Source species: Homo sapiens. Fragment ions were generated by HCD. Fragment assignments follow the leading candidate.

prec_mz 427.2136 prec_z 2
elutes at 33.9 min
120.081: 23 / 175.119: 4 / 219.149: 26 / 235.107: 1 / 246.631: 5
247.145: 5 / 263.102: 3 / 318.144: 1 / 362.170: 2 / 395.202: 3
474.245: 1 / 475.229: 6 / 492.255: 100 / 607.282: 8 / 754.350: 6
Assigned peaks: 175.119 y1, 395.202 y3, 492.255 y4, 246.631 y4++, 607.282 y5, 754.350 y6, 247.145 b2, 362.170 b3, 474.245 y4-H2O, 475.229 y4-NH3, 219.149 a2, 235.107 int(FD-CO), 263.102 int(FD), 318.144 int(PGY), 120.081 imm. F
Putative IDs:
1. VFDPGYR [0.99]
Precursor mass error: -0.4 ppm; Intensity explained: 100%; Backbone bonds with an ion: 5 of 6; Species: Homo sapiens